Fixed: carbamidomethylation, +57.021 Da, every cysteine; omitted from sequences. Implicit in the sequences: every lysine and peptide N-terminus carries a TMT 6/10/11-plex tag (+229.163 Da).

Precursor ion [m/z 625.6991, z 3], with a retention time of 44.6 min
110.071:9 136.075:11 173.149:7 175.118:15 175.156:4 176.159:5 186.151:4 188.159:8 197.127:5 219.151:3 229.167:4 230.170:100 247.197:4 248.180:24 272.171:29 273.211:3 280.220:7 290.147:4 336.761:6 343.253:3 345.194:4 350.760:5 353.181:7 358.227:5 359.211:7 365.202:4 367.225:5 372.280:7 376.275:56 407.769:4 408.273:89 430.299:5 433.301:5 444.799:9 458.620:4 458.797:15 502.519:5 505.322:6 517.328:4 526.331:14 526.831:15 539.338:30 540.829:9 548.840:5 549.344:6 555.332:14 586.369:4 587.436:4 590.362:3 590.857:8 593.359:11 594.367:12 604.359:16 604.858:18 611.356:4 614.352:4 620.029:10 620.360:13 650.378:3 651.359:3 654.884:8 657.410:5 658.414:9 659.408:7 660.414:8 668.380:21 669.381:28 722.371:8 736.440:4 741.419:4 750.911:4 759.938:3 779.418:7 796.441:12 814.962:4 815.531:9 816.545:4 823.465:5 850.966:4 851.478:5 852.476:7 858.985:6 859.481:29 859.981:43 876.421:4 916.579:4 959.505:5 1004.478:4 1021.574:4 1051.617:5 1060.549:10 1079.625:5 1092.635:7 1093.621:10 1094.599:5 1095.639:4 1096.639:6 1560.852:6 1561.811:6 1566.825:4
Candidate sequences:
* KLDTYQEYK, probability 0.99
Bonds covered: 7 of 8
Residues whose order the peaks leave open: K1-L2
Identified fragments: 136.075 -> imm. Y; 230.170 -> whole tag; 350.760 -> b2(2+); 376.275 -> y1; 408.273 -> b3(2+); 458.797 -> b4(2+); 539.338 -> y2; 604.359 -> b6(2+); 604.858 -> b6(2+) M+1; 620.029 -> prec-17(3+); 620.360 -> prec-17(3+) M+1; 650.378 -> y3-18; 651.359 -> y3-17; 668.380 -> y3; 779.418 -> y4-17; 796.441 -> y4; 815.531 -> b3; 916.579 -> b4; 959.505 -> y5; 1060.549 -> y6

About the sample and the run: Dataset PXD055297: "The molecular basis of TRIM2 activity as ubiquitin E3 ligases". Organisms in this study: Homo sapiens and Mus musculus. Sample details: method: TMT isobaric labelling, high pH reversed-phase fractionation, nanoLC-MS/MS DDA; fraction: fraction 3. Enzyme used for proteolysis: trypsin. Dissociation method: HCD.